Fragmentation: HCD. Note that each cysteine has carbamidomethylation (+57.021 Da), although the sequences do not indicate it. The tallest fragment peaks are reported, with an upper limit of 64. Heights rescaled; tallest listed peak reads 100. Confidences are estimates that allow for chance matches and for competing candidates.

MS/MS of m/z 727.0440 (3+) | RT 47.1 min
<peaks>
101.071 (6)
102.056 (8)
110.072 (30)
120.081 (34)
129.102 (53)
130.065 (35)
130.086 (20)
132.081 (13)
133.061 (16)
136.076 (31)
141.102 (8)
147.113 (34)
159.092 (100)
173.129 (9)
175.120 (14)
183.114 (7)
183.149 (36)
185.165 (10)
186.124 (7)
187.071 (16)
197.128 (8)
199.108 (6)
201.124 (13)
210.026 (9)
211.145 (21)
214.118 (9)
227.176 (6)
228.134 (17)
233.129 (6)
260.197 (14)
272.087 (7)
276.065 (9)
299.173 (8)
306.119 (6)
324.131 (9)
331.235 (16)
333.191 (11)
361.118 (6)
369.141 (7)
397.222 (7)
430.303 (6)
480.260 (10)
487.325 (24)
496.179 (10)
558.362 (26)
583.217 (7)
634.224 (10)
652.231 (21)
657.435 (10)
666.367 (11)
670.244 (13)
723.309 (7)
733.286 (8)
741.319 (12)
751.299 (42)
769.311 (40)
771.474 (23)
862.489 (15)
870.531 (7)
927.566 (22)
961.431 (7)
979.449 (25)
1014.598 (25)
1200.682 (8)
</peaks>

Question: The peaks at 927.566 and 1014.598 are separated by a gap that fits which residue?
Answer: Observed 87.032, residue mass 87.032, matched to serine (S).

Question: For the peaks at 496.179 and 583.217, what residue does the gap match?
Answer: The gap amounts to 87.038; the matching residue is serine (S) at residue mass 87.032.

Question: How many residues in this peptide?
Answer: 22 amino acid residues.

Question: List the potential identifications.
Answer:
#1 GEHGDSSVPLWSGVNVAGVALK: 99%

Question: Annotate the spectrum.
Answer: 147.113 y1, 260.197 y2, 331.235 y3, 430.303 y4, 487.325 y5, 558.362 y6, 657.435 y7, 771.474 y8, 927.566 y10, 1014.598 y11, 1200.682 y12, 187.071 b2, 324.131 b3, 496.179 b5, 583.217 b6, 670.244 b7, 769.311 b8, 979.449 b10, 129.102 y1-H2O, 130.086 y1-NH3, 306.119 b3-H2O, 652.231 b7-H2O, 751.299 b8-H2O, 961.431 b10-H2O, 741.319 a8, 183.149 int PL-CO, 186.124 int VN-CO, 197.128 int VP, 211.145 int PL, 214.118 int VN, 228.134 int VAG, 299.173 int AGVA, 397.222 int PLW, 102.056 imm. E, 110.072 imm. H, 159.092 imm. W